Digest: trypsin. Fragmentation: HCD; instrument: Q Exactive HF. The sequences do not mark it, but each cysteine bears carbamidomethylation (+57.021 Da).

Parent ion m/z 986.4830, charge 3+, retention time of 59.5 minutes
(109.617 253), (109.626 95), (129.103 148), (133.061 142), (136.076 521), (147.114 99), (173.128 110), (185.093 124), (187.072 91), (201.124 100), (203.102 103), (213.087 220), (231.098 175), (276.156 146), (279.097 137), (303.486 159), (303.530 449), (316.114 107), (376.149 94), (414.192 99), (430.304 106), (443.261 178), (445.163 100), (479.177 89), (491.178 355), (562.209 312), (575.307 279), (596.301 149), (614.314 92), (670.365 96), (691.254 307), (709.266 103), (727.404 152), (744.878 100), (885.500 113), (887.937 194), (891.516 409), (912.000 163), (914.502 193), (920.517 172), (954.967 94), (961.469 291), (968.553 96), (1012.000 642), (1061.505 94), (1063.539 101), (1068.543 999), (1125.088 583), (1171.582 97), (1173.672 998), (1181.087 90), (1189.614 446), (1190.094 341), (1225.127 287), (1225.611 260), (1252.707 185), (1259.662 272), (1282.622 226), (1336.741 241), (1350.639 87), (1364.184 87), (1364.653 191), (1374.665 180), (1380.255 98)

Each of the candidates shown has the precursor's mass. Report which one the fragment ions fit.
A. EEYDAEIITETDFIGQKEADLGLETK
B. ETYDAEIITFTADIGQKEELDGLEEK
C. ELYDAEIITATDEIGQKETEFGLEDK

ETYDAEIITFTADIGQKEELDGLEEK (B).

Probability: 99%
Fragment annotation:
147.11  y1
276.16  y2
203.10  y3^2
575.31  y5
1061.51  y9
1189.61  y10
1374.67  y12
887.94  y16^2
961.47  y17^2
1012.00  y18^2
1068.54  y19^2
1125.09  y20^2
1225.13  y22^2
1282.62  y23^2
1364.18  y24^2
231.10  b2
709.27  b6
129.10  y1-H2O
1171.58  y10-H2O
1181.09  y21-NH3^2
213.09  b2-H2O
376.15  b3-H2O
491.18  b4-H2O
562.21  b5-H2O
691.25  b6-H2O
187.07  internal DA
279.10  internal YD
316.11  internal DAE
479.18  internal YDAE
136.08  Y immonium